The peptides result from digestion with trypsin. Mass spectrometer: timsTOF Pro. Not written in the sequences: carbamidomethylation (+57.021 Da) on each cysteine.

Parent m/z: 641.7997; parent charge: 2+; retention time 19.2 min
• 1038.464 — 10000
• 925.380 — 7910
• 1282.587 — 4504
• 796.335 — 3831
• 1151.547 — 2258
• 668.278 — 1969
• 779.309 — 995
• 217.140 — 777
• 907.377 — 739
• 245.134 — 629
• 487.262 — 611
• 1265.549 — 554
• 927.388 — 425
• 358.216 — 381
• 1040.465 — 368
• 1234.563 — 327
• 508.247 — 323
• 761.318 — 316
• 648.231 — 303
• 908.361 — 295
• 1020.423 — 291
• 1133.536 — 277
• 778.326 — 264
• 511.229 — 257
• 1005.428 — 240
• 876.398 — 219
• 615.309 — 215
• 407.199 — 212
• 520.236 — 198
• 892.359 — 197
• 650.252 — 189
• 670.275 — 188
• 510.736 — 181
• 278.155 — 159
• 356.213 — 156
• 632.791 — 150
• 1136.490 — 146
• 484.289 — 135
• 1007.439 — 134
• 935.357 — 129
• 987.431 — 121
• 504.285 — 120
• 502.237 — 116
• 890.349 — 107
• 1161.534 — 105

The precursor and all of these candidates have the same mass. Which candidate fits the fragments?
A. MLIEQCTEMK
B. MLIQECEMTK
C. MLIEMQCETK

Best fit: A

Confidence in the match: 0.99
Peak identities: 217.140 = a2+; 245.134 = b2+; 278.155 = y2+; 358.216 = b3+; 407.199 = y3+; 487.262 = b4+; 508.247 = y4+; 510.736 = y8-H2O++; 511.229 = y8-NH3++; 632.791 = precursor-H2O++; 668.278 = y5+; 778.326 = y6-H2O+; 779.309 = y6-NH3+; 796.335 = y6+; 876.398 = b7+; 907.377 = y7-H2O+; 908.361 = y7-NH3+; 925.380 = y7+; 987.431 = b8-H2O+; 1038.464 = y8+; 1133.536 = y9-H2O+; 1136.490 = b9+; 1151.547 = y9+; 1282.587 = precursor+